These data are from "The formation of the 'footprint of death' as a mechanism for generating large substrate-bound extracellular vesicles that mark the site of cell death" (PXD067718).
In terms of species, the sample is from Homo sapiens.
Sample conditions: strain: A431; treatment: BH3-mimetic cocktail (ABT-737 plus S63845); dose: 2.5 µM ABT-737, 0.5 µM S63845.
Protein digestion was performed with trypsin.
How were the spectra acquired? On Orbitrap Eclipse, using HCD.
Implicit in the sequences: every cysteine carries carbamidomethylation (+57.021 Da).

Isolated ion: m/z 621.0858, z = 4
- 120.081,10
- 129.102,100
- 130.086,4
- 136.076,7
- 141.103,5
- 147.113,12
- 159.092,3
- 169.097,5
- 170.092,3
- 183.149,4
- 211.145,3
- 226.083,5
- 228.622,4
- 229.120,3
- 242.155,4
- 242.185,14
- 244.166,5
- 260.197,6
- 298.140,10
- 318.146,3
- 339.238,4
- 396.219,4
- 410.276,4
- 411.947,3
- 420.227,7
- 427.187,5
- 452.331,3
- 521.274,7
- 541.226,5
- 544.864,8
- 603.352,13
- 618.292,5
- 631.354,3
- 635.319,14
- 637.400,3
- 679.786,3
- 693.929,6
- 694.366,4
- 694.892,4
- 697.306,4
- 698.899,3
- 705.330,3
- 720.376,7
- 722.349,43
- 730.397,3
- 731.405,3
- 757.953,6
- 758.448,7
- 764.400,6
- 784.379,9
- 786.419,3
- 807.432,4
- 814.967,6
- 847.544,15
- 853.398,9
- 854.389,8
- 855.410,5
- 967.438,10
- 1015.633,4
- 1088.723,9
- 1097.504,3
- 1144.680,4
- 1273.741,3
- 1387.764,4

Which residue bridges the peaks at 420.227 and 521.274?
Gap 101.047: threonine (T), residue mass 101.048.

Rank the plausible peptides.
1. IKPLKLPQGLPAEENMSNTCLK (prob. 99%)

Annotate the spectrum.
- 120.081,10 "unknown"
- 129.102,100 "y1-H2O"
- 130.086,4 "y1-NH3"
- 136.076,7 "unknown"
- 141.103,5 "unknown"
- 147.113,12 "y1"
- 159.092,3 "unknown"
- 169.097,5 "unknown"
- 170.092,3 "unknown"
- 183.149,4 "unknown"
- 211.145,3 "unknown"
- 226.083,5 "unknown"
- 228.622,4 "unknown"
- 229.120,3 "unknown"
- 242.155,4 "unknown"
- 242.185,14 "b2"
- 244.166,5 "unknown"
- 260.197,6 "y2"
- 298.140,10 "int. PAE"
- 318.146,3 "unknown"
- 339.238,4 "b3"
- 396.219,4 "unknown"
- 410.276,4 "unknown"
- 411.947,3 "unknown"
- 420.227,7 "y3"
- 427.187,5 "unknown"
- 452.331,3 "b4"
- 521.274,7 "y4"
- 541.226,5 "int. PAEEN"
- 544.864,8 "b10 2+"
- 603.352,13 "unknown"
- 618.292,5 "y5-NH3"
- 631.354,3 "unknown"
- 635.319,14 "y5"
- 637.400,3 "unknown"
- 679.786,3 "unknown"
- 693.929,6 "unknown"
- 694.366,4 "unknown"
- 694.892,4 "unknown"
- 697.306,4 "y12 2+"
- 698.899,3 "unknown"
- 705.330,3 "y6-NH3"
- 720.376,7 "unknown"
- 722.349,43 "y6"
- 730.397,3 "unknown"
- 731.405,3 "unknown"
- 757.953,6 "b14 2+"
- 758.448,7 "unknown"
- 764.400,6 "unknown"
- 784.379,9 "unknown"
- 786.419,3 "unknown"
- 807.432,4 "unknown"
- 814.967,6 "b15 2+"
- 847.544,15 "unknown"
- 853.398,9 "y7"
- 854.389,8 "unknown"
- 855.410,5 "unknown"
- 967.438,10 "y8"
- 1015.633,4 "unknown"
- 1088.723,9 "b10"
- 1097.504,3 "unknown"
- 1144.680,4 "unknown"
- 1273.741,3 "unknown"
- 1387.764,4 "unknown"

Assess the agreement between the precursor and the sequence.
The deviation from the calculated m/z of 621.0856 is +0.4 ppm.